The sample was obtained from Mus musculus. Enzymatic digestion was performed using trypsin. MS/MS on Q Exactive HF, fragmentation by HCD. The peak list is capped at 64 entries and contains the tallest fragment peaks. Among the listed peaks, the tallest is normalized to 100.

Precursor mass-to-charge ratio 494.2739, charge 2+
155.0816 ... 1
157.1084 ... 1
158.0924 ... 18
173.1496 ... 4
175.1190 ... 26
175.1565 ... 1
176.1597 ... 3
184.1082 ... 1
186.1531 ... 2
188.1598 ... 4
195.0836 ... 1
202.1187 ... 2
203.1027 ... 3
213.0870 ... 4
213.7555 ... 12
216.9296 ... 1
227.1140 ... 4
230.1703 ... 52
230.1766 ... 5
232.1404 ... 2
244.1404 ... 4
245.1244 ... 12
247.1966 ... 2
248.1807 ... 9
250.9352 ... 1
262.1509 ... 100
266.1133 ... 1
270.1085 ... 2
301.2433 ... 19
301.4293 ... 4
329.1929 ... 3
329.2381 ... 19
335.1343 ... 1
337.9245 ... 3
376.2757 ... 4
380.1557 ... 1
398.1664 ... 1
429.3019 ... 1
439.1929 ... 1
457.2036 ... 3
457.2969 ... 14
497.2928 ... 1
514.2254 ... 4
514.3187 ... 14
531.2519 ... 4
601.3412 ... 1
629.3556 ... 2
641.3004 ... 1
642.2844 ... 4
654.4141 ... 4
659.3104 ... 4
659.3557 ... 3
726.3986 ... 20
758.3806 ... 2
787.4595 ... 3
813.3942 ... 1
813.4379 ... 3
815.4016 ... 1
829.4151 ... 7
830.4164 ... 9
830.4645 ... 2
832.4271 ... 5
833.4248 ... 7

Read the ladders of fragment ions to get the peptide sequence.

Precursor (2+) at m/z 494.2739: neutral mass 986.533 Da.

y ladder (C-terminus first), start = water + proton (19.018):
y1 175.1190: +156.1012 = R
y2 262.1509: +87.0319 = S
y ion 531.2519: +269.1010 = a gap, not read here
y ion 659.3104: +128.0585 = Q
From the final y ion to the full peptide (MH+): 328.23 = V with the terminal +229.16

Stepping through the b ions from the N-terminus, beginning from a proton (1.007):
b1 329.2381: +328.2308 = V with the terminal +229.16
b2 457.2969: +128.0588 = Q
b3 514.3187: +57.0218 = G
b5 726.3986: +212.0799 = possibly D + P (order not shown)
b6 813.4379: +87.0393 = S
From the end of the b ladder to the whole peptide (MH+, less water): 156.09 = R

That gives (tmt)-VQG[212.0799 Da]SR; these steps do not settle the rest.

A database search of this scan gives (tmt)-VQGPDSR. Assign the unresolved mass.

The gap of 212.0799 is PD, calculated 212.080.
The peptide's calculated mass is 986.535 Da.

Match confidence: high, 95%
Fragment ions: 175.1190 -> y1, 262.1509 -> y2, 531.2519 -> y5, 659.3104 -> y6, 329.2381 -> b1, 457.2969 -> b2, 514.3187 -> b3, 726.3986 -> b5, 813.4379 -> b6, 157.1084 -> y1-H2O, 158.0924 -> y1-NH3, 244.1404 -> y2-H2O, 245.1244 -> y2-NH3, 457.2036 -> y4-NH3, 514.2254 -> y5-NH3, 641.3004 -> y6-H2O, 642.2844 -> y6-NH3, 497.2928 -> b3-NH3, 301.2433 -> a1, 429.3019 -> a2, 155.0816 -> internal GP, 213.0870 -> internal PD, 270.1085 -> internal GPD, 398.1664 -> internal QGPD, 230.1703 -> tag ion